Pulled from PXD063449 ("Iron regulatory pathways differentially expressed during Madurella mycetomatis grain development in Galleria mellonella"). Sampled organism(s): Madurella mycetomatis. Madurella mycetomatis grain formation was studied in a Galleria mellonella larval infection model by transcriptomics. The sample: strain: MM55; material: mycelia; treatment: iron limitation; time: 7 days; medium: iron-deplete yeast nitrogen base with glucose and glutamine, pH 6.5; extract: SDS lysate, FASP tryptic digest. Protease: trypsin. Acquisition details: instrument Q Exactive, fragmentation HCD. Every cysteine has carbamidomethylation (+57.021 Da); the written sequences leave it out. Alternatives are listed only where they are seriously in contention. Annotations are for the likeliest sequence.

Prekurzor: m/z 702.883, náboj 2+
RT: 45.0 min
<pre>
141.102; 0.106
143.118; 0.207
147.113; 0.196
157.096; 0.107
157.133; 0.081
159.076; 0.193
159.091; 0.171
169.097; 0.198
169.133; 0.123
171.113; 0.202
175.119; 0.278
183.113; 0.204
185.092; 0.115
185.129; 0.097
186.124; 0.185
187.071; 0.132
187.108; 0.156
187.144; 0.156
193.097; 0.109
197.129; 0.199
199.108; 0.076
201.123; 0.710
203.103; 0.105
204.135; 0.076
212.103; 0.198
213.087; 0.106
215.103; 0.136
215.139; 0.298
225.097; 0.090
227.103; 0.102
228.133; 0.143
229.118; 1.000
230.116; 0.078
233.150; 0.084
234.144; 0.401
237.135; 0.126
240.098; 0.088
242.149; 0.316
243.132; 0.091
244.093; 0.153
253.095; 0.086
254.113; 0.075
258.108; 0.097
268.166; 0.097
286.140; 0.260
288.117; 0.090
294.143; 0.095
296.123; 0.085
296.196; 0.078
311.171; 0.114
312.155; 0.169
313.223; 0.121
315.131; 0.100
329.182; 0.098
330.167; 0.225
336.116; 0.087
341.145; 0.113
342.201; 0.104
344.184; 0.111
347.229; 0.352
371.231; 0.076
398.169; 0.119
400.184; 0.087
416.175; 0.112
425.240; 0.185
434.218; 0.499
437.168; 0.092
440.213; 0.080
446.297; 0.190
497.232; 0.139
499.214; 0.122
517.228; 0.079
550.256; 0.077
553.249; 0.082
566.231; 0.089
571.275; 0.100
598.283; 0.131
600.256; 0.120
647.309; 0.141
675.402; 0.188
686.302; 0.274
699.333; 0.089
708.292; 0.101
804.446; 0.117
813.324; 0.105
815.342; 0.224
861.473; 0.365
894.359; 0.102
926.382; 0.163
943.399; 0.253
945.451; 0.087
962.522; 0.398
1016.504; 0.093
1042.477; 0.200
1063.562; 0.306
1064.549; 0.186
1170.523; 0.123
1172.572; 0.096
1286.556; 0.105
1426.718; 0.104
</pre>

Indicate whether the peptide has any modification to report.
No modification to report.

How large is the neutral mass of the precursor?
The m/z less the proton mass (1.00728), all multiplied by 2, is 1403.751 Da.

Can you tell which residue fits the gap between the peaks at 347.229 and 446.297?
The gap amounts to 99.068; the matching residue is valine (V) at residue mass 99.068.

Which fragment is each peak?
y1	147.113
y2	234.144
y3	347.229
y4	446.297
y6	675.402
y7	804.446
y8	861.473
y9	962.522
y10	1063.562
b2	229.118
b3	342.201
b4-H2O	425.240
a2	201.123
int(TGE)	288.117
int(QTV-H2O)	311.171
int(DLT-H2O)	312.155
int(GEQ)	315.131
int(QTV)	329.182
int(DLT)	330.167
int(TGEQ)	416.175

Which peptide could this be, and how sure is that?
IDLTTGEQTVLSK (almost certain)
Probably co-isolated: VDLGITGYDQVQEHDAGMR/3 at m/z 702.00, with y1 175.119, b2 215.103, y4 434.218, y6 686.302, y7 815.342, y8 943.399, y9 1042.477, y10 1170.523